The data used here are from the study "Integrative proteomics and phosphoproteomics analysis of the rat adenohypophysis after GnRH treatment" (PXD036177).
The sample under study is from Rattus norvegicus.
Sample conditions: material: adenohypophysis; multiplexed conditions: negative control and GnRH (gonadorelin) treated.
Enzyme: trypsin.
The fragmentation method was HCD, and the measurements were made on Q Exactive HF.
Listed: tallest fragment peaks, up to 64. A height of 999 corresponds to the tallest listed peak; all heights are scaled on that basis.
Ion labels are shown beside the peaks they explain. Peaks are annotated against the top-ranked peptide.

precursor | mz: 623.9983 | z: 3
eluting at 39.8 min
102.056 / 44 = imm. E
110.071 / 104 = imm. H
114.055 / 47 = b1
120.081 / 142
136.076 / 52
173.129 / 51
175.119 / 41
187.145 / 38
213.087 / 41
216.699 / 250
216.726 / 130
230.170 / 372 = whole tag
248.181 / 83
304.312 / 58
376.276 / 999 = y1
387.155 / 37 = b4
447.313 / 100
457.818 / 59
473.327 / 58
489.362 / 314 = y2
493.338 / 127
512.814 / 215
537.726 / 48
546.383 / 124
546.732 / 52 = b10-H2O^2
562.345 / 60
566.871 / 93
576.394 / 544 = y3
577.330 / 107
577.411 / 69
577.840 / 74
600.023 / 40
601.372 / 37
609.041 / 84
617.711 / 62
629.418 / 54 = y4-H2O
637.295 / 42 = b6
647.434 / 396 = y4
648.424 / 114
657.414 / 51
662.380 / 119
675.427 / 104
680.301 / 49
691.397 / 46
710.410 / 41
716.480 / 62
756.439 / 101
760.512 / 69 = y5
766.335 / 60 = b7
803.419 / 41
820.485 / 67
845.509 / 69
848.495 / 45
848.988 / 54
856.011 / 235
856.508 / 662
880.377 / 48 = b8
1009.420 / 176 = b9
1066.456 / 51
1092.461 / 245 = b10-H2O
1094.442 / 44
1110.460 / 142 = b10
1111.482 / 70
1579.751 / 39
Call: [Acetyl]-ATDGLHENETLASLK[TMT6plex] [0.99]
Share of listed intensity explained: 47%
Bond coverage: 11 of 14
Protein: Guanine nucleotide-binding protein subunit beta-5 (Gnb5, P62882)
Residues: 2-16
Precursor neutral mass: 1868.973 Da